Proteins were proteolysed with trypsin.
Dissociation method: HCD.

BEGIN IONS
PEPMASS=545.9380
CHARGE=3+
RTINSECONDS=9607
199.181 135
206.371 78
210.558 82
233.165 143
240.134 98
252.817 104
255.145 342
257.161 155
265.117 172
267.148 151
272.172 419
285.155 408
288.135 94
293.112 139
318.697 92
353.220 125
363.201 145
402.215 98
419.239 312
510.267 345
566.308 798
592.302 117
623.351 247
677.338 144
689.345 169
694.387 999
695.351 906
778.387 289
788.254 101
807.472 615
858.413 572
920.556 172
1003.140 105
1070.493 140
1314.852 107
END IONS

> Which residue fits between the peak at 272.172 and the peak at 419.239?
Gap: 147.067 | Match: phenylalanine (F) | Residue mass: 147.068

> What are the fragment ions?
y2 (272.172) | y3 (419.239) | y4 (566.308) | y5 (695.351) | y6 (858.413) | b3 (257.161) | b7 (778.387) | b9 (1070.493) | y2-NH3 (255.145) | y3-NH3 (402.215) | y5-H2O (677.338) | b3-NH3 (240.134) | int(YE-CO) (265.117) | int(TW) (288.135) | int(YE) (293.112)

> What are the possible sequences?
KAGFSTWYEFFPR
Reliability: 0.99
Probably co-isolated: GNLLALFTSR, 2+, precursor 546.31. Ions: b3 (285.155) | y3 (363.201) | y4 (510.267) | y5 (623.351) | y6 (694.387) | y7 (807.472) | y8 (920.556)